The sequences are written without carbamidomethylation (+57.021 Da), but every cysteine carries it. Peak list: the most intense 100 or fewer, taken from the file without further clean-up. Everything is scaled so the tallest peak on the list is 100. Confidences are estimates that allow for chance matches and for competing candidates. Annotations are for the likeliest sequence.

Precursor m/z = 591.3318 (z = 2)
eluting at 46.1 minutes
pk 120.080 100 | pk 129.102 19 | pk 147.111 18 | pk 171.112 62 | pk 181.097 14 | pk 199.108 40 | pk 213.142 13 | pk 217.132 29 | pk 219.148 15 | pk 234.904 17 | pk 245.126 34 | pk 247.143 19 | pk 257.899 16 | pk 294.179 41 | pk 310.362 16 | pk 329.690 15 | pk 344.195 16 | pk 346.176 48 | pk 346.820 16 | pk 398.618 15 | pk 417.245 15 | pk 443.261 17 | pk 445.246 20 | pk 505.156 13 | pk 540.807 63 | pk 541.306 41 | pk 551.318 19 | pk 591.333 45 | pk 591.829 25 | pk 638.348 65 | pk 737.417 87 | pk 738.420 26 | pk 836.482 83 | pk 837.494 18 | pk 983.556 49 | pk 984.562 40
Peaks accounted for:
120.080  immonium F
129.102  y1-H2O
147.111  y1
171.112  a2
181.097  b2-H2O
199.108  b2
217.132  int PF-CO
219.148  int FV-CO
245.126  int PF
247.143  int FV
294.179  y2
344.195  int PFV
346.176  b3
417.245  a4
443.261  int PFVV
445.246  b4
540.807  y10 2+
541.306  y10 2+ M+1
551.318  y5
591.333  parent 2+
638.348  y6
737.417  y7
738.420  y7 M+1
836.482  y8
983.556  y9
984.562  y9 M+1
Top candidate: TPFVVSGTVFK
Posterior probability: 99%
Chemical formula: C57H88N12O15; Theoretical neutral mass: 1180.6492 Da; Precursor error: -0.1 ppm; Cleavages seen: 8 of 10; Species: Caenorhabditis elegans

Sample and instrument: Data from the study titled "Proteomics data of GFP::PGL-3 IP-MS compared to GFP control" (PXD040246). organism=Caenorhabditis elegans. Proteins were cut into peptides with trypsin. Peptides were fragmented with HCD and the spectra were recorded on Orbitrap Exploris 480.